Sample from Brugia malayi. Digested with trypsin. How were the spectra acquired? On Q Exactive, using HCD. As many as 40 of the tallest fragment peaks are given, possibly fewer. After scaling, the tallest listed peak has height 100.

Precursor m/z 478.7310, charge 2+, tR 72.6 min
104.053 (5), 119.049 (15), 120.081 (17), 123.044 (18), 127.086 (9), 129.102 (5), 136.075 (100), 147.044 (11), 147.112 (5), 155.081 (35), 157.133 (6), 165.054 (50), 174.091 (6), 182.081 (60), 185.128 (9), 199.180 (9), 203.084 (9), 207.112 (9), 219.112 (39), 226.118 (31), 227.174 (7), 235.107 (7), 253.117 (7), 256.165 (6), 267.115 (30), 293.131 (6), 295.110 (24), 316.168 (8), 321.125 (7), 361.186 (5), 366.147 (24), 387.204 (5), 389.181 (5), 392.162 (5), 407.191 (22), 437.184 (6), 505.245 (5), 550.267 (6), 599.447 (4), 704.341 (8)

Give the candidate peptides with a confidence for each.
YMALAPGAY
Estimated confidence: 99%
Runners-up: nothing close

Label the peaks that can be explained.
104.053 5 imm. M
119.049 15 unassigned
120.081 17 unassigned
123.044 18 unassigned
127.086 9 internal PG-CO
129.102 5 unassigned
136.075 100 imm. Y
147.044 11 unassigned
147.112 5 unassigned
155.081 35 internal PG
157.133 6 internal AL-CO
165.054 50 unassigned
174.091 6 unassigned
182.081 60 y1
185.128 9 internal AL
199.180 9 unassigned
203.084 9 internal MA
207.112 9 unassigned
219.112 39 unassigned
226.118 31 internal APG
227.174 7 unassigned
235.107 7 y2-H2O
253.117 7 y2
256.165 6 internal ALA
267.115 30 a2
293.131 6 unassigned
295.110 24 b2
316.168 8 internal MAL
321.125 7 unassigned
361.186 5 unassigned
366.147 24 b3
387.204 5 internal MALA
389.181 5 y4-H2O
392.162 5 unassigned
407.191 22 y4
437.184 6 unassigned
505.245 5 unassigned
550.267 6 b5
599.447 4 unassigned
704.341 8 b7